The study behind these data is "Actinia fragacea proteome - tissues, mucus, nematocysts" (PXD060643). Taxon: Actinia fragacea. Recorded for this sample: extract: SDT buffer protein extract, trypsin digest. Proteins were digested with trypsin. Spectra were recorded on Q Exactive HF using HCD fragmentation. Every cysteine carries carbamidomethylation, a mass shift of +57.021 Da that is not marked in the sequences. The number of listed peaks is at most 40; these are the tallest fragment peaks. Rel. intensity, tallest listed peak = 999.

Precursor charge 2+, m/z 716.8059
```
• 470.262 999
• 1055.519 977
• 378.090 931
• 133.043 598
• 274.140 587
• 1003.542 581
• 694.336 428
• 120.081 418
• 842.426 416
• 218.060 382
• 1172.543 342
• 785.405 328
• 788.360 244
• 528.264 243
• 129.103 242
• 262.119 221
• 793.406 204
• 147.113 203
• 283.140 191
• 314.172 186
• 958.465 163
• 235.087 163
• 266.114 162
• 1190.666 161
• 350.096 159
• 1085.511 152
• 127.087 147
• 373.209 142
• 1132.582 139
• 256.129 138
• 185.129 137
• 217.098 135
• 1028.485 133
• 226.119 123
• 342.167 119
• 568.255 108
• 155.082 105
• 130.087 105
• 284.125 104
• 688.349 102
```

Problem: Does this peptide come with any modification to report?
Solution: Negative.

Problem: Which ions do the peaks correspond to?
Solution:
- y1+ +K, 147.113
- y3+ +PE, 373.209
- y4+ +P, 470.262
- y7+ +CGT, 788.360
- y9+ +GL, 958.465
- y10+ +P, 1055.519
- y10++, 528.264
- b2+ +CG, 218.060
- b3+ +C, 378.090
- y1-H2O+, 129.103
- y1-NH3+, 130.087
- a1+, 133.043
- a3+, 350.096
- int(PG-CO), 127.087
- int(PG), 155.082
- int(GTP), 256.129

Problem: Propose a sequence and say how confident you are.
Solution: CGCPGLCGTPPEK - 99%

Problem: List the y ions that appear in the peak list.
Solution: y1, y3, y4, y7, y9 and y10.

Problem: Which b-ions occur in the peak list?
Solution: b2 and b3.

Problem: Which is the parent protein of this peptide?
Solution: Uncharacterized protein LOC116288635 (LOC116288635, A0A6P8H4P1, Actinia tenebrosa), residues 204 to 216.